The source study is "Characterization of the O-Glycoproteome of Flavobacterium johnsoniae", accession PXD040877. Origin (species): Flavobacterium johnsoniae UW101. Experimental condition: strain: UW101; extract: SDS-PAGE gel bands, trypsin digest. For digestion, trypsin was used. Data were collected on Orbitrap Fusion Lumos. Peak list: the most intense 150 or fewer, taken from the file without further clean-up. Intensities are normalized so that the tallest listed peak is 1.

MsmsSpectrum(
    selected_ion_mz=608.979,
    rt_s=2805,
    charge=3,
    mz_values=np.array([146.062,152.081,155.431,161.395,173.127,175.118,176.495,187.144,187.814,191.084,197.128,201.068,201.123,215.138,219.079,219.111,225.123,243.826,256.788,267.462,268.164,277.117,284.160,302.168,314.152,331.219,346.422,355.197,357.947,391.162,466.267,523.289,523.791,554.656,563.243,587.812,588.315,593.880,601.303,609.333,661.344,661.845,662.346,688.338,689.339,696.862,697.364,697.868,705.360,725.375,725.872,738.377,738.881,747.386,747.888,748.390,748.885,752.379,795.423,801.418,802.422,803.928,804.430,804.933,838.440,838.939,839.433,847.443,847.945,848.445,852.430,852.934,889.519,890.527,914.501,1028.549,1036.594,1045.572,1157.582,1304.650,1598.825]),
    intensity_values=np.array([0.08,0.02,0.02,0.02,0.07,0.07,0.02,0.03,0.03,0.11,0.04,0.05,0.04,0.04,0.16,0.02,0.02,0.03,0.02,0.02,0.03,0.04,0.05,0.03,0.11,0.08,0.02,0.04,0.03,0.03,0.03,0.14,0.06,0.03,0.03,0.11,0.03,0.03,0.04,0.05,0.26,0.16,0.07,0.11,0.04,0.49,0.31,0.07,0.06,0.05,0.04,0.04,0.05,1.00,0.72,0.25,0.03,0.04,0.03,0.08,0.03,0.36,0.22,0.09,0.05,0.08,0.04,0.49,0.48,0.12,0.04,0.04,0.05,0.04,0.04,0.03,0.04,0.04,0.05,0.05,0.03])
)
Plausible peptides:
* MSITAFENLISSAERR | 99%
Chemical formula: C77H129N23O26S; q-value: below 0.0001; Residues the ladder does not order: S11-E14
Peak identities: int. SI-CO at 173.13, y_1 at 175.12, int. IT-CO at 187.14, a_2 at 191.08, int. IT-H2O at 197.13, b_2-H2O at 201.07, int. SI at 201.12, int. IT at 215.14, b_2 at 219.08, int. AF at 219.11, int. FE at 277.12, int. SIT-H2O at 284.16, int. SIT at 302.17, b_3-H2O at 314.15, y_2 at 331.22, int. FEN at 391.16, y_8^2 at 466.27, y_9^2 at 523.29, y_9^2 M+1 at 523.79, y_10^2 at 587.81, y_10^2 M+1 at 588.32, y_5-NH3 at 601.30, y_11^2 at 661.34, y_11^2 M+1 at 661.85, y_11^2 M+2 at 662.35, y_6-NH3 at 688.34, y_6-NH3 M+1 at 689.34, y_12^2 at 696.86, y_12^2 M+1 at 697.36, y_12^2 M+2 at 697.87, y_6 at 705.36, y_13-H2O^2 at 738.38, y_13-H2O^2 M+1 at 738.88, y_13^2 at 747.39, y_13^2 M+1 at 747.89, y_13^2 M+2 at 748.39, y_13^2 M+3 at 748.89, y_7-NH3 at 801.42, y_7-NH3 M+1 at 802.42, y_14^2 at 803.93, y_14^2 M+1 at 804.43, y_14^2 M+2 at 804.93, y_15-H2O^2 at 838.44, y_15-H2O^2 M+1 at 838.94, y_15^2 at 847.44, y_15^2 M+1 at 847.95, y_15^2 M+2 at 848.45, y_8-NH3 at 914.50, y_9-NH3 at 1028.55, y_9 at 1045.57, y_10-NH3 at 1157.58, y_11-NH3 at 1304.65